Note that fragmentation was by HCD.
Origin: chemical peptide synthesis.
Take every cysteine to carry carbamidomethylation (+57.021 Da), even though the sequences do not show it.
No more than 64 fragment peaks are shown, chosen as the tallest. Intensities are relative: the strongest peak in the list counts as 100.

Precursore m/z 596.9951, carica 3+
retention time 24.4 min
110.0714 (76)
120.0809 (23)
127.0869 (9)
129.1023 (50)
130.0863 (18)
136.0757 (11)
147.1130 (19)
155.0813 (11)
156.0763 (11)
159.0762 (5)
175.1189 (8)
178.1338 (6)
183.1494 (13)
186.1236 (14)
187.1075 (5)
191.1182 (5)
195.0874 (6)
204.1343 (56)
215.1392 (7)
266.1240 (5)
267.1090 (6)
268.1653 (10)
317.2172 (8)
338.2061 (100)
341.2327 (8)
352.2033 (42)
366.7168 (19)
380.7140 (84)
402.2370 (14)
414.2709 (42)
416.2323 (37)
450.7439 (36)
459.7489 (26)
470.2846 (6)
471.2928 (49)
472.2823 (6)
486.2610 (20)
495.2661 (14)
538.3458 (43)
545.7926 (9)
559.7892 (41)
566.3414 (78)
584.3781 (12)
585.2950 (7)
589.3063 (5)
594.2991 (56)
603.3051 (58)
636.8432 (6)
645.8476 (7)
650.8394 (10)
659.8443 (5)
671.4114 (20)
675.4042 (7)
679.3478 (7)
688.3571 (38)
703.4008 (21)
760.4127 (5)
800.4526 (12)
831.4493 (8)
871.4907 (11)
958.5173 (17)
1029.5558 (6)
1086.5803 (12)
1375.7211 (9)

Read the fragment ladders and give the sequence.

With a charge of 3+, the precursor at m/z 596.9951 amounts to 1787.963 Da as a neutral molecule.

y ions: C-terminus first, starting mass water plus a proton (19.018):
y1 147.1130: +128.0952 = K
y2 204.1343: +57.0213 = G
y3 317.2172: +113.0829 = L/I
y4 414.2709: +97.0537 = P
y5 471.2928: +57.0219 = G
y6 584.3781: +113.0853 = L/I
y7 671.4114: +87.0333 = S
y8 800.4526: +129.0412 = E
y9 871.4907: +71.0381 = A
y10 958.5173: +87.0266 = S
y11 1029.5558: +71.0385 = A
y12 1086.5803: +57.0245 = G
Mass difference, last y ion to MH+: 702.39 = an unread stretch

Beginning at a proton (1.007), read the b ions from the N-terminus:
b? 341.2327: +340.2254 = an unread stretch
b? 566.3414: +225.1087 = a gap that fits P + Q (order open)
b? 703.4008: +137.0594 = H

So far the sequence reads [340.2254 Da][225.1087 Da]HGASAESLGPLGK, with masses in place of the unread parts. L = Leu or Ile.

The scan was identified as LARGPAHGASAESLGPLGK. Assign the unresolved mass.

LAR weighs 340.222, for the gap of 340.2254.
GPA weighs 225.111, for the gap of 225.1087.
Its calculated mass is 1787.964 Da, and the precursor gives 1787.963.

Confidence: very high, 99%
Peak identities: 110.0714 -> H immonium, 127.0869 -> int GP-CO, 129.1023 -> y1-H2O, 130.0863 -> y1-NH3, 147.1130 -> y1, 155.0813 -> int GP, 159.0762 -> int AS, 186.1236 -> y2-H2O, 187.1075 -> y2-NH3, 191.1182 -> b4-NH3++, 195.0874 -> int HG, 204.1343 -> y2, 266.1240 -> int AHG, 268.1653 -> int LGP, 317.2172 -> y3, 341.2327 -> b3, 352.2033 -> b7++, 380.7140 -> b8++, 414.2709 -> y4, 416.2323 -> b9++, 450.7439 -> b10-H2O++, 459.7489 -> b10++, 471.2928 -> y5, 486.2610 -> b11-H2O++, 495.2661 -> b11++, 538.3458 -> a6, 559.7892 -> b12++, 566.3414 -> b6, 584.3781 -> y6, 594.2991 -> b13-H2O++, 603.3051 -> b13++, 650.8394 -> b14-H2O++, 659.8443 -> b14++, 671.4114 -> y7, 675.4042 -> a7, 679.3478 -> b15-H2O++, 688.3571 -> b15++, 703.4008 -> b7, 800.4526 -> y8, 871.4907 -> y9, 958.5173 -> y10, 1029.5558 -> y11, 1086.5803 -> y12